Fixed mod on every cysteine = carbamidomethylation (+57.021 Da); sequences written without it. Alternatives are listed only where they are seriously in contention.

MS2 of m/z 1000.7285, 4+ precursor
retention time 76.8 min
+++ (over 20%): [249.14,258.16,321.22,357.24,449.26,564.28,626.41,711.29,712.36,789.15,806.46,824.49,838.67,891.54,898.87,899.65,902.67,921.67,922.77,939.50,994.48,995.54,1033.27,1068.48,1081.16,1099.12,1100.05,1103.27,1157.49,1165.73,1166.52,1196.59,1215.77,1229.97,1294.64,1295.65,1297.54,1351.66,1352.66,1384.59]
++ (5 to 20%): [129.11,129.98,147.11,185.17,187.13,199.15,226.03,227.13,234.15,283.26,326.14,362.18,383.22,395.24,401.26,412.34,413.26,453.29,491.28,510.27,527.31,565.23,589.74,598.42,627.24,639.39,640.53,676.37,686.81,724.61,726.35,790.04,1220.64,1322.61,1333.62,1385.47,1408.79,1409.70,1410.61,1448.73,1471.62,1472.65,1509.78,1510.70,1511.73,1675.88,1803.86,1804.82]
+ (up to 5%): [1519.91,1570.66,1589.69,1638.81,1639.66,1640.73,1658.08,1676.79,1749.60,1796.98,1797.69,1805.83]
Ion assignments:
147.11	y1 +K
234.15	y2 +S
321.22	y3 +S
449.26	y4 +Q
564.28	y5 +D
711.29	y6 +F
824.49	y7 +L
939.50	y8 +D
1068.48	y9 +E
1196.59	y10 +Q
1297.54	y11 +T
1384.59	y12 +S
1471.62	y13 +S
1570.66	y14 +V
1796.98	y16 +PE
898.87	y16++
1099.12	y20++
258.16	b2 +EQ
357.24	b3 +V
1165.73	b10
1294.64	b11 +E
1351.66	b12 +G
676.37	b12++
1448.73	b13 +P
789.15	b14++ +Q
1675.88	b15 +V
838.67	b15++
1803.86	b16 +Q
902.67	b16++
994.48	b18++ +PS
1215.77	b22++
129.11	y1-H2O
806.46	y7-H2O
1333.62	b12-H2O
1295.65	b11 iso1
1352.66	b12 iso1
1385.47	y12 iso1
1472.65	y13 iso1
1676.79	b15 iso1
1804.82	b16 iso1
Match: EQVPARELLEEGPQVQPSSEPEVSSTQEDLFDQSSK
Match confidence: confident
Close rivals: none
Modified residues: none; Formula: C169H267N45O67; Calculated mass: 3998.8869 Da; Residues the ladder does not order: E1-Q2, P4-E10, P17-S18, S19-E20, P21-E22

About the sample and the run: The origin of the sample is Mus musculus. The sample: strain: Swiss; material: brain synaptic membrane fraction; time: postnatal day 15; extract: immunoprecipitation, on-bead tryptic digest. The proteins were cleaved with trypsin. Instrument: Orbitrap Fusion Lumos (fragmentation by HCD). Expect fragment mass errors of up to 0.5 m/z.